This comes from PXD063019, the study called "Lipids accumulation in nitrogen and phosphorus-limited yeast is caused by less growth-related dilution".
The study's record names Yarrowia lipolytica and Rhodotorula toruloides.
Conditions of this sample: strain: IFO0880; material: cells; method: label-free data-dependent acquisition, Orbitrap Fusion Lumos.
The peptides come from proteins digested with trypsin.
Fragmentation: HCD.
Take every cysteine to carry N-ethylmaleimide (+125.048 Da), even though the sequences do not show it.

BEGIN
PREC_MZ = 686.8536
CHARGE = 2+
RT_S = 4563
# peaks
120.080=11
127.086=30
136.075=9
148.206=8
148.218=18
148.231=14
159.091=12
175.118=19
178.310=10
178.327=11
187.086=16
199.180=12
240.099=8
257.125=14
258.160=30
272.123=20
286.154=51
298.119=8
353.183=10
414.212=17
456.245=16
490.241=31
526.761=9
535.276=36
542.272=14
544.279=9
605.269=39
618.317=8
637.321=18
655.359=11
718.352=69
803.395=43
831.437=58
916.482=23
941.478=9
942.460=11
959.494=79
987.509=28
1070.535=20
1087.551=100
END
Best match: VWQQILDWER, 99%
PTMs: none
Elemental formula: C64H93N17O17
Theoretical neutral mass: 1371.6935 Da
Error: -0.6 ppm
Bonds covered: 8 of 9
Order taken from the database: W8-E9
What each peak is: y8 at 1087.551; y7 at 959.494; y5 at 718.352; y6 at 831.437; b2 at 286.154; y4 at 605.269; y8-18(2+) at 535.276; y3 at 490.241; a2 at 258.160; y8-17 at 1070.535; y1 at 175.118; y9(2+) at 637.321; b3 at 414.212; int(QQ) at 257.125; b4 at 542.272; immonium W at 159.091; b5 at 655.359; y7-17 at 942.460; y8(2+) at 544.279; y7-18 at 941.478
Probable co-eluting peptide: AAELALGQWAWR [z=2] - b3 at 272.123; b5 at 456.245; y4 at 618.317; y6 at 803.395; y7 at 916.482; y8 at 987.509